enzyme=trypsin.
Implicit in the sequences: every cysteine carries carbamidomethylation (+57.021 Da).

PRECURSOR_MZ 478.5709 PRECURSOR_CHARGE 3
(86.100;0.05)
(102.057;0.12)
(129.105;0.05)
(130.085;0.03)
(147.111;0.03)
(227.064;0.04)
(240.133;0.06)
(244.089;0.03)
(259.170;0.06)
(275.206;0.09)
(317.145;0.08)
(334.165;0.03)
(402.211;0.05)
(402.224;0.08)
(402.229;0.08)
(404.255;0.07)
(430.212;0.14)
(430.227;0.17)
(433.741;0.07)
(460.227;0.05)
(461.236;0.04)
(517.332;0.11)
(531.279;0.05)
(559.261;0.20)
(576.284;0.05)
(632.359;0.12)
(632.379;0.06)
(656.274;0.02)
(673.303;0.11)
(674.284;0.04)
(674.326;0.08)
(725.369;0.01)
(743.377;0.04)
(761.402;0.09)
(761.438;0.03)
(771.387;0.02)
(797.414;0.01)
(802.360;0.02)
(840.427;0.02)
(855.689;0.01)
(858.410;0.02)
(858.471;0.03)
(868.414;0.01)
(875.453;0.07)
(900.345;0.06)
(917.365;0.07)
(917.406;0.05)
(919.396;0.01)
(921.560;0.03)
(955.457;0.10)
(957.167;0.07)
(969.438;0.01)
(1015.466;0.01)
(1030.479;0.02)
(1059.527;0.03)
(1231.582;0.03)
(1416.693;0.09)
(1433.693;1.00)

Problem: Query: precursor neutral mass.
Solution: 1432.691 Da, which is the difference m/z − 1.00728 multiplied by 3.

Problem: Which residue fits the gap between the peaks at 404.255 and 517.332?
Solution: The interval measures 113.077 and matches leucine or isoleucine (L/I), residue mass 113.084.

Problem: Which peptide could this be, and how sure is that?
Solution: {"RCIENEDIEKK": "99%"}

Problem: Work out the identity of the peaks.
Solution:
  1433.693 prec
  559.261 b_4
  430.227 b_3
  632.359 y_5
  517.332 y_4
  673.303 b_5
  275.206 y_2
  761.402 y_6
  317.145 b_2
  402.229 a_3
  875.453 y_7
  917.365 b_7
  404.255 y_3
  259.170 y_4^2+
  900.345 b_7-NH3
  130.085 y_1-NH3
  147.111 y_1
  656.274 b_5-NH3
  802.360 b_6
  858.410 y_7-NH3
  1030.479 b_8

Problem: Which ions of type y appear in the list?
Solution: y1, y2, y3, y4, y5, y6 and y7.

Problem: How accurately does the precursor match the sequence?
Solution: Theory gives m/z 478.5733; the error is then -5.0 ppm.

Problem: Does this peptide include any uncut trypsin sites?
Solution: The sequence shows 2: after R1 and K10.

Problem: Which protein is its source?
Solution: Flagellar secretion chaperone FliS (fliS, A0AAE7DUB1, Helicobacter pylori), residues 40 to 50 (other genes whose proteins hold it: 2).